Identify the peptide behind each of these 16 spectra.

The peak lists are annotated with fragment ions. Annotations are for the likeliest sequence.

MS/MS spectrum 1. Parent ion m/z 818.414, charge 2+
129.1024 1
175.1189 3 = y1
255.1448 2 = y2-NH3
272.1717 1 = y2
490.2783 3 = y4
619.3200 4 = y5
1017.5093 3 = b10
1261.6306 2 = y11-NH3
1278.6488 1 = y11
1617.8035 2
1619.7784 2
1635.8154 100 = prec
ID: VNSGPPPPRDEFAPR (probable)
Mods: none
Protein: RRM domain-containing protein (LOC100832013, I1GS11)
Stretches of unproven order: V1-G4, P5-D10, F12-A13

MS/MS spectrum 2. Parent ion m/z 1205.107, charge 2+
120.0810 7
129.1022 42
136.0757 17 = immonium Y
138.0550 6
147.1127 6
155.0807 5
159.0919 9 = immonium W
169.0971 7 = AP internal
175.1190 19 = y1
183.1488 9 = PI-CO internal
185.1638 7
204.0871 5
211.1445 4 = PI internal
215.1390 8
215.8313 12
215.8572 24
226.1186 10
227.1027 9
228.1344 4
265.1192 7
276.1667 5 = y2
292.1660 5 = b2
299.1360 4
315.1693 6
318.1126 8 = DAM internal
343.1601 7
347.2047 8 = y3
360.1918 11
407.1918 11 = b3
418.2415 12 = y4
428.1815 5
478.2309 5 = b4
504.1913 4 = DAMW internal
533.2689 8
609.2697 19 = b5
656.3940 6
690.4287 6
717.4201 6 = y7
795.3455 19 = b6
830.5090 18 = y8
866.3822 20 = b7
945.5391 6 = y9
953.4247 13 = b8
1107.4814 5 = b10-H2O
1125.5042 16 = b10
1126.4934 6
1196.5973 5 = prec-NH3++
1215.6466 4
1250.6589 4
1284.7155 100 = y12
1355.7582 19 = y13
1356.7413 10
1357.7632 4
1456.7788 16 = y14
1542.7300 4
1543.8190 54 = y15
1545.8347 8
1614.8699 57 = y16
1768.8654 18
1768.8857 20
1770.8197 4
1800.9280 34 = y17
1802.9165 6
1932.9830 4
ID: YKDAMWASTAPIEDISLVAATR (confident)
Mods: none
Protein: Heme-binding protein 2 (LOC100845676, I1HD73)
Stretches of unproven order: Y1-K2, P11-E13, S16-V18

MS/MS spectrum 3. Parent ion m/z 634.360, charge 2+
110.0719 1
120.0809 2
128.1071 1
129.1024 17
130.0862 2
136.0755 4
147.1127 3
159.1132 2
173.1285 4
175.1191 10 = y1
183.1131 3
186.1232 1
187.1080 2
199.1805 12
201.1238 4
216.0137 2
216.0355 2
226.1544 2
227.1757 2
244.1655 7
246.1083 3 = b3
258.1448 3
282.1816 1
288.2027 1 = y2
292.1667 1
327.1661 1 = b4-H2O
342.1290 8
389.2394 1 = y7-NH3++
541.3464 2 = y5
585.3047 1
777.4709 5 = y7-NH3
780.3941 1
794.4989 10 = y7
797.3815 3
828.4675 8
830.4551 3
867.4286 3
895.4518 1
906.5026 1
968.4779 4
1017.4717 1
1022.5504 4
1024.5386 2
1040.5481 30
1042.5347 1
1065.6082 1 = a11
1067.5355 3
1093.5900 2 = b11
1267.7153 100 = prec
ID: SGTVEPRPGVLR (probable)
Mods: none
Protein: Haloacid dehalogenase-like hydrolase domain-containing protein (LOC100823594, A0A2K2D206)
Stretches of unproven order: S1-T3, V4-E5, P6-R7, P8-V10

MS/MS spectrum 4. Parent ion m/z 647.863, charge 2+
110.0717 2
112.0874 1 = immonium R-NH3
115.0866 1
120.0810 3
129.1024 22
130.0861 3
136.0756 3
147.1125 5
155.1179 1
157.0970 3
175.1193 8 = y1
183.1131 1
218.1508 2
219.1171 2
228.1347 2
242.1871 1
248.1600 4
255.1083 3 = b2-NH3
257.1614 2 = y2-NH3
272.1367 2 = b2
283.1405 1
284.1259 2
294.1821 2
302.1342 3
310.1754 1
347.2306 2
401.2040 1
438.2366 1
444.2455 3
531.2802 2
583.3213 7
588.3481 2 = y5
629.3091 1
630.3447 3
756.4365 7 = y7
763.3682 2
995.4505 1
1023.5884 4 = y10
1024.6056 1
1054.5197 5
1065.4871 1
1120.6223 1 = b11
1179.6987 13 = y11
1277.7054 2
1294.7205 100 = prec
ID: DRGPLPASQVVR (probable)
Mods: none
Protein: DUF3700 domain-containing protein (LOC100823007, I1GNE5)
Stretches of unproven order: G3-L5, P6-A7, S8-V11

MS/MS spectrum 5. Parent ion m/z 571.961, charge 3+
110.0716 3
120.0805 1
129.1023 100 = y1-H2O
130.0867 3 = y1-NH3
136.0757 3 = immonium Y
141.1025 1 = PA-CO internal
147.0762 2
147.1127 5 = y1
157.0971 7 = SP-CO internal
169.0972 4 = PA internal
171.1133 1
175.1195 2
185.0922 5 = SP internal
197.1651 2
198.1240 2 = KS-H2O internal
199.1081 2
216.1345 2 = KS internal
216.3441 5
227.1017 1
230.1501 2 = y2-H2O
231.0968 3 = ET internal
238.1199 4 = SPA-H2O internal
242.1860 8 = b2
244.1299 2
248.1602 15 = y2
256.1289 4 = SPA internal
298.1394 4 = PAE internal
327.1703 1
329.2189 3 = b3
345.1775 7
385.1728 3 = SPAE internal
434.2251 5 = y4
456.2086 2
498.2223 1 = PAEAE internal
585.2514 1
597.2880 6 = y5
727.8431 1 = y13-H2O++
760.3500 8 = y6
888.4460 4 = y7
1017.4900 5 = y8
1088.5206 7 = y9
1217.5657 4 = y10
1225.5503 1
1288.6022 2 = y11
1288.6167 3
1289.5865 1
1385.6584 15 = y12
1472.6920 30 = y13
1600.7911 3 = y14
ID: IKSPAEAEKYYGETK (confident)
Mods: none
Protein: Oxygen-evolving enhancer protein 3, chloroplastic (BRADI_1g25430v3, A0A2K2DL07)
Stretches of unproven order: G12-E13

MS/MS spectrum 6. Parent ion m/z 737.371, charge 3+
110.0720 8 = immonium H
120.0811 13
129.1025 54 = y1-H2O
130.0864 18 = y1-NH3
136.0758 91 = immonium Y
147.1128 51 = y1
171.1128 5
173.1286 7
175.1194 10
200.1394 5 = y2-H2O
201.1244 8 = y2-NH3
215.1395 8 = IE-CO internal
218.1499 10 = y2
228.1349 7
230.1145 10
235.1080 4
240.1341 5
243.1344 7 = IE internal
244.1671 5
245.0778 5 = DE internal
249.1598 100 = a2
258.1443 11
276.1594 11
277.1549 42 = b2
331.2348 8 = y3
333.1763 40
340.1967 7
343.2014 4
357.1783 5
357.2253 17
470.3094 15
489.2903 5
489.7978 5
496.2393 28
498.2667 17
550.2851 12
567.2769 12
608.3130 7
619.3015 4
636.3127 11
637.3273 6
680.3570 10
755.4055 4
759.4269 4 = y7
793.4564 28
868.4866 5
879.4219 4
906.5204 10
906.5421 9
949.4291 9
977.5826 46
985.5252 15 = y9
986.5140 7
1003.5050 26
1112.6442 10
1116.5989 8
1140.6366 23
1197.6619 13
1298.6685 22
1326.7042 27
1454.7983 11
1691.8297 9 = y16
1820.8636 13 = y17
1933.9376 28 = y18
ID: YIIEAANHPTDPEADEILAK (probable)
Mods: none
Protein: Glutamate dehydrogenase (LOC100831066, I1GM99)
Stretches of unproven order: Y1-I2, A5-D11, P12-E13, A14-I17

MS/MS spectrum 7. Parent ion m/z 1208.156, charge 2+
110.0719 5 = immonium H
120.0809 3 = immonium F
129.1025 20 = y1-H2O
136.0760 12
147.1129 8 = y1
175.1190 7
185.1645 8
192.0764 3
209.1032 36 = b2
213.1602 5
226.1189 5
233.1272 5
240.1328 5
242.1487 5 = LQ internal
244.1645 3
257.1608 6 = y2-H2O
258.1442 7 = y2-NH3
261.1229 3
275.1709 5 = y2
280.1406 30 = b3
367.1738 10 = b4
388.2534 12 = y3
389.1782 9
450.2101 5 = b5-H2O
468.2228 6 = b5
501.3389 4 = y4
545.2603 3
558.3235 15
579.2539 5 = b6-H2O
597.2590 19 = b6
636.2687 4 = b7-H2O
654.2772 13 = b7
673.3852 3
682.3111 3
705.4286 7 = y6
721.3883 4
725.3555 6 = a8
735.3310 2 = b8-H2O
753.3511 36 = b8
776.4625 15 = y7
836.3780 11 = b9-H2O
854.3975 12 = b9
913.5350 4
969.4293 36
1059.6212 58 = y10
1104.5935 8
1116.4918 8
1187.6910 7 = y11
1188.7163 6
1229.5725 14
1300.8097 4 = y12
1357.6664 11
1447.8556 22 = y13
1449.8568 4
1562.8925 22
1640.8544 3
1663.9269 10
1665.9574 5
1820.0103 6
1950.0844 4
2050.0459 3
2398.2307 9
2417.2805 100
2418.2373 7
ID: AHASTEGVTNFLKPSVAGFLLQK (confident)
Mods: none
Protein: Phosphoglycerate kinase (LOC100831948, I1HI25)
Stretches of unproven order: A1-H2, P14-V16, G18-F19

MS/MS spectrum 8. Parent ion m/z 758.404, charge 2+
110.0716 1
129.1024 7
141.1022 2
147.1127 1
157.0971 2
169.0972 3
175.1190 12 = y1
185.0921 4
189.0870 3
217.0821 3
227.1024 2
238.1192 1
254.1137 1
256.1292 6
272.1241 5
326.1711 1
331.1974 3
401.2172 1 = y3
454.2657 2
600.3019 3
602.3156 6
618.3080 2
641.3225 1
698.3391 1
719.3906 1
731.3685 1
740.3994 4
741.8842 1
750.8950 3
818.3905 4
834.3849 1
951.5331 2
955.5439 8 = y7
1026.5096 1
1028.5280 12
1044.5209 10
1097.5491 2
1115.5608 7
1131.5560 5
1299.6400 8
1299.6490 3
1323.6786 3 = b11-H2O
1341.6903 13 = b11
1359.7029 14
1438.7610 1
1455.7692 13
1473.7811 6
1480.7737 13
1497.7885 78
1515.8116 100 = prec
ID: IANFDRERIPER (probable)
Mods: none
Protein: Catalase (LOC100826491, I1HA44)
Stretches of unproven order: I1-D5, R6-I9, P10-E11

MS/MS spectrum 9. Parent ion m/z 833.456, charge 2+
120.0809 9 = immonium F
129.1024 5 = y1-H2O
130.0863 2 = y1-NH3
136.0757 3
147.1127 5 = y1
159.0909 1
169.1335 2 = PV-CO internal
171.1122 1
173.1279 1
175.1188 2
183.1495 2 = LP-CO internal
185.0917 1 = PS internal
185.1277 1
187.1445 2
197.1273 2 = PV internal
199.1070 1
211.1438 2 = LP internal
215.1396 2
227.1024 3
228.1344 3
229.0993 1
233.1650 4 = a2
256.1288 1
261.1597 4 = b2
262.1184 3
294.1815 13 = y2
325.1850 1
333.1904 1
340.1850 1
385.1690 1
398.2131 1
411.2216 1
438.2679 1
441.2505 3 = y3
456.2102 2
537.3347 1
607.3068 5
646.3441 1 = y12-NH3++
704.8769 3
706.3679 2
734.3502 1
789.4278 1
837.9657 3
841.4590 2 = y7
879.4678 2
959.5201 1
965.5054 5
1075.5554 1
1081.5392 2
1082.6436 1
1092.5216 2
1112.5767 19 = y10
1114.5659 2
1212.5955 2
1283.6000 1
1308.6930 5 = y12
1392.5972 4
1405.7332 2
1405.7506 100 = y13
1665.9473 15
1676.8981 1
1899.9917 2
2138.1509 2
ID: FLPPVPSSPGFVFFK (confident)
Mods: none
Protein: PsbP C-terminal domain-containing protein (LOC100845273, I1HSL2)
Stretches of unproven order: F1-L2, P4-V5, P6-S8, P9-V12

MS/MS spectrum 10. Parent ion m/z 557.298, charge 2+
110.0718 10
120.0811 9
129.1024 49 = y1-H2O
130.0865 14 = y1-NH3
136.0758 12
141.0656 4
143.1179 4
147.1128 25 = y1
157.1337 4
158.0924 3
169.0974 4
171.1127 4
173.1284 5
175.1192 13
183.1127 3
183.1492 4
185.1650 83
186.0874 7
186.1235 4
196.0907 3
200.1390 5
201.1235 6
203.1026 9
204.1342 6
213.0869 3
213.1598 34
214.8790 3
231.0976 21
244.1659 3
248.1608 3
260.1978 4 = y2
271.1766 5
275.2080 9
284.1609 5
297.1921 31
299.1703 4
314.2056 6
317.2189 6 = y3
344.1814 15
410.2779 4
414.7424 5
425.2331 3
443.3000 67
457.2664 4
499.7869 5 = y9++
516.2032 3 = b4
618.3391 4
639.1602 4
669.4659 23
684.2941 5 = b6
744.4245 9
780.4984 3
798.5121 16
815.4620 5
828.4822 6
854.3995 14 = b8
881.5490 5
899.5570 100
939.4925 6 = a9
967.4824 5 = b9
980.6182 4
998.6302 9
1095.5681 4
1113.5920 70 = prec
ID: DRDEPALGLK (probable)
Mods: none
Protein: Bifunctional inhibitor/plant lipid transfer protein/seed storage helical domain-containing protein (LOC100820885, I1GM02)
Stretches of unproven order: R2-E4, P5-A6

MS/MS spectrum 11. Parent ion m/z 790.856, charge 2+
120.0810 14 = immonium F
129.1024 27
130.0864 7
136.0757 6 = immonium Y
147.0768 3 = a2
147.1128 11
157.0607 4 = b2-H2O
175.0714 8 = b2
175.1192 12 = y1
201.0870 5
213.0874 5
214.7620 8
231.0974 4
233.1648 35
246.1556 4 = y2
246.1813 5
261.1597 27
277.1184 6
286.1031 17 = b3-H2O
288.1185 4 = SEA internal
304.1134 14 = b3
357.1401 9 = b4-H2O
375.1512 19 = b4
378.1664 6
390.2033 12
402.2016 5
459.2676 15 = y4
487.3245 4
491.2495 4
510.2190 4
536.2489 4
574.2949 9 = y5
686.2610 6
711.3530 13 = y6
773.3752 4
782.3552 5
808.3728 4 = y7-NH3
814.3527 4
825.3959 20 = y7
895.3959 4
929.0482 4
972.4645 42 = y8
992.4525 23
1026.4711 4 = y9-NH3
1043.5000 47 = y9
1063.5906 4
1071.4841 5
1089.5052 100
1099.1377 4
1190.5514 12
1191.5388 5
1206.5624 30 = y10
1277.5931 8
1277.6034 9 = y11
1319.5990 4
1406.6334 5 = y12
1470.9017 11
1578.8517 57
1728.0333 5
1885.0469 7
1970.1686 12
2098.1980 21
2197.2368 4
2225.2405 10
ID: SSEAYAFNHDNVAR (confident)
Mods: none
Protein: Puromycin-sensitive aminopeptidase (LOC100838708, A0A0Q3F8V4)
Stretches of unproven order: N11-V12

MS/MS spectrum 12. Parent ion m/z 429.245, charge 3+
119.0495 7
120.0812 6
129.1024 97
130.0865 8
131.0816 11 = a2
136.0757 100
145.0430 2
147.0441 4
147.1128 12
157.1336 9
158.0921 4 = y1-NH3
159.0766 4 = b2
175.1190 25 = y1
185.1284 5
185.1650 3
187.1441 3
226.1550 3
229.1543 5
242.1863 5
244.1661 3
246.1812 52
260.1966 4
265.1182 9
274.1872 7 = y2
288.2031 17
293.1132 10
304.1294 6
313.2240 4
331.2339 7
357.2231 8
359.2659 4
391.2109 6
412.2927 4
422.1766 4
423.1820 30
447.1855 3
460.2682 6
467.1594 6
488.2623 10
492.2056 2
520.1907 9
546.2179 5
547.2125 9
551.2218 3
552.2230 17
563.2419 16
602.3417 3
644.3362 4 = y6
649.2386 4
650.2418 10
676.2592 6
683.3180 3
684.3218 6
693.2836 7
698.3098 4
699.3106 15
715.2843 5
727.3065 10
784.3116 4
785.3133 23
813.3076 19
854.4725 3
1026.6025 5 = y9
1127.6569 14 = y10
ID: SATLRLPSGEVR (probable)
Mods: none
Stretches of unproven order: S1-A2, L4-L6, P7-E10

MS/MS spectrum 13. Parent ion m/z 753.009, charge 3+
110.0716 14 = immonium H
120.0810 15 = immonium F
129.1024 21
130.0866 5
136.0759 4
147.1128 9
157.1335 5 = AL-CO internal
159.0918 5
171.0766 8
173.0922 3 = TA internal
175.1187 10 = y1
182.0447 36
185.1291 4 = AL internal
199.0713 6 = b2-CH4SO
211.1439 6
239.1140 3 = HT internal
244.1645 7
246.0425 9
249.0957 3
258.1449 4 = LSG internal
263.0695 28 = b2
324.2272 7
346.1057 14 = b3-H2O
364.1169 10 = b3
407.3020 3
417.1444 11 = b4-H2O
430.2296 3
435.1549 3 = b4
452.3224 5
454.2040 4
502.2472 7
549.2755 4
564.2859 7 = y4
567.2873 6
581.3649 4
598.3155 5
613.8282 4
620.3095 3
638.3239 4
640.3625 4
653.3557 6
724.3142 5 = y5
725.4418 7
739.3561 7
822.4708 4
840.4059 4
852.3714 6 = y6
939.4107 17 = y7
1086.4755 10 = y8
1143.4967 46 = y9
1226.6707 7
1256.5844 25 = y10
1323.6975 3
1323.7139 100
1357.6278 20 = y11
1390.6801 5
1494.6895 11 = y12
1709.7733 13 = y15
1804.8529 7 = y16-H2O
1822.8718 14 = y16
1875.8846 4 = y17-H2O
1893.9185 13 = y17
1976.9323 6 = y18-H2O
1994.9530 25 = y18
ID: DM(+15.99)TALSGAHTIGFSQC(+57.02)QNFR (confident)
Mods: oxidation on M2 and carbamidomethylation on C16
Protein: Peroxidase (LOC100843065, I1HZ52)
Stretches of unproven order: D1-M2, S6-A8, Q17-F19

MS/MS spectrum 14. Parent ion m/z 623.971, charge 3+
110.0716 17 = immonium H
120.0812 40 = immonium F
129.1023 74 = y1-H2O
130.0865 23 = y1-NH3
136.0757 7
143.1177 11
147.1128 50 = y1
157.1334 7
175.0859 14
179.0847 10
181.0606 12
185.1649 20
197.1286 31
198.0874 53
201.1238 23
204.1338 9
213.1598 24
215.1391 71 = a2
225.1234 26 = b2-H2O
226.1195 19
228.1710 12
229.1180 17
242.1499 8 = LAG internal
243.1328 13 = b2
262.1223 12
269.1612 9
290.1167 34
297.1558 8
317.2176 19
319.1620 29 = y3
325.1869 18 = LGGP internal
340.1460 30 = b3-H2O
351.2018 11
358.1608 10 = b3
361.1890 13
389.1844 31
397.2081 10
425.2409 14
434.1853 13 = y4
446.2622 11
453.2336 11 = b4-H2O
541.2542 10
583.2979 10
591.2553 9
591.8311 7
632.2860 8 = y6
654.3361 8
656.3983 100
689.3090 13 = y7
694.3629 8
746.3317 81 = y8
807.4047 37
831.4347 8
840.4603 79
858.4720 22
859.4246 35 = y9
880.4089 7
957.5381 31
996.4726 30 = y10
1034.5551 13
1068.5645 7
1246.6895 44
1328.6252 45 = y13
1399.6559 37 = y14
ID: ELDLAGFQHLGGPTDGDK (confident)
Mods: none
Protein: phosphoglycolate phosphatase (LOC100836828, I1IZ52)
Stretches of unproven order: E1-L2, G6-Q8, P13-T14, G16-D17

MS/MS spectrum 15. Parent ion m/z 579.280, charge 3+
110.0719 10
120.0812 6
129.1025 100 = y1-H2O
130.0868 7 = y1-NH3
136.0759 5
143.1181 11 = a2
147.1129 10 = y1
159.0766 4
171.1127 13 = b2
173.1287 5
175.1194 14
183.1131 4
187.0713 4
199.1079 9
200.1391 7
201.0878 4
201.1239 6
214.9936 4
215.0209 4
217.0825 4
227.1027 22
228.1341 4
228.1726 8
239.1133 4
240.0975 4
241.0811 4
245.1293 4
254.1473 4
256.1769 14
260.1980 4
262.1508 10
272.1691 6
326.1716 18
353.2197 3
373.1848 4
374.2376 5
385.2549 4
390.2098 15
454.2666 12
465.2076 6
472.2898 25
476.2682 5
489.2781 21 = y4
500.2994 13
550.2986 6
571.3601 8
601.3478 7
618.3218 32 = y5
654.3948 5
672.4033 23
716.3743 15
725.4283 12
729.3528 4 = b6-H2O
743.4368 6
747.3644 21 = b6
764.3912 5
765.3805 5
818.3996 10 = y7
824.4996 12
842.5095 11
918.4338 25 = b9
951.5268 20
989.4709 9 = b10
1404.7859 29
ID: AVRC(+57.02)LM(+15.99)GGGAEEEGRK (probable)
Mods: carbamidomethylation on C4 and oxidation on M6
Protein: Malvidin galactosylase UGT88C3 (LOC100833361, I1GU59)
Stretches of unproven order: A1-V2, R3-M6, E13-R15

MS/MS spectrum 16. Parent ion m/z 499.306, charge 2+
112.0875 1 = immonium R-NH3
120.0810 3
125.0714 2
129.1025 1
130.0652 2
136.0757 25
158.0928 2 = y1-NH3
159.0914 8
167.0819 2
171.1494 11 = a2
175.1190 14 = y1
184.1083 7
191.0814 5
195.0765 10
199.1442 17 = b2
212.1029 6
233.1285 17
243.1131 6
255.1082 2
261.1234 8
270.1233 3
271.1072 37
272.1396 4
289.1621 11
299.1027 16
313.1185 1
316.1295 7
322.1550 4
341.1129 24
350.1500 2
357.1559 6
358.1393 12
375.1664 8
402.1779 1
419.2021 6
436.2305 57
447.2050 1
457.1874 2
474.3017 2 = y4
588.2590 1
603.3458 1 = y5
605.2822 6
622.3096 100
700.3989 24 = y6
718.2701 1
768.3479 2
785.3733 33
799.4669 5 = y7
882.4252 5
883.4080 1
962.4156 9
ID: VVVPESVLR (probable)
Mods: none
Stretches of unproven order: S6-L8

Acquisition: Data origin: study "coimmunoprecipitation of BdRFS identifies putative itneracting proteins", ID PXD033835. Sample species: Brachypodium distachyon. Co-IP eluates run briefly on 12.5% SDS-PAGE, excised as single band, reduced, alkylated, in-gel trypsin digested; nanoLC on C18 PepMap 25 cm, 30 min gradient; Q Exactive HF-X top-15 DDA with HCD. Protein cleavage by trypsin. Processing: isotope clusters collapsed and converted to charge 1; other peaks left as measured.